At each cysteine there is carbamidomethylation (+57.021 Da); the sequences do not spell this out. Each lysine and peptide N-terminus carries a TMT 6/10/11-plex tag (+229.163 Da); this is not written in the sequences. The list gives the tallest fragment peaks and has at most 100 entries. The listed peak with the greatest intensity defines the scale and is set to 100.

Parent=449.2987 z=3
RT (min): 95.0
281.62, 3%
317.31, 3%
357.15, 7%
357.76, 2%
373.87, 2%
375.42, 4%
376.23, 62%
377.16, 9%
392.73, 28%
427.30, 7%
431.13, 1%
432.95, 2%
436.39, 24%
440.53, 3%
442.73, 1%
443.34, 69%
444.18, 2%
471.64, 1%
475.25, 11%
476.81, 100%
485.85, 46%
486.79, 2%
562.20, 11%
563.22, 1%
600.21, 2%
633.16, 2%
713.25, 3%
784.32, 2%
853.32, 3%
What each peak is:
| m/z | ion |
|---|---|
| 376.23 | y1 |
| 475.25 | y2 |
| 562.20 | y3 |
| 281.62 | y3 2+ |
| 633.16 | y4 |
| 317.31 | y4 2+ |
| 600.21 | b4 |
| 713.25 | b5 |
| 357.15 | b5 2+ |
| 784.32 | b6 |
| 392.73 | b6 2+ |
| 436.39 | b7 2+ |
| 485.85 | b8 2+ |
| 853.32 | b7-H2O |
| 427.30 | b7-H2O 2+ |
| 476.81 | b8-H2O 2+ |
| 443.34 | parent-H2O 3+ |
| 377.16 | y1 iso1 |
| 563.22 | y3 iso1 |
First choice: VATVLASVK
Estimated confidence: high, 99%
Molecular formula: C56[13C]8H114N12[15N]2O16; Monoisotopic mass: 1344.8746 Da; Error: -0.3 ppm; Explained intensity: 95%; Cleavages seen: 5 of 8; Protein's organism: Mus musculus; Residues whose order the peaks leave open: V1-V4

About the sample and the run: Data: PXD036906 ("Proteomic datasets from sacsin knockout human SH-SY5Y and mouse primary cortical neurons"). organism=Mus musculus. Protease for the digest: trypsin. Fragmentation by CID. The fragment scans are low resolution (about ±0.5 m/z).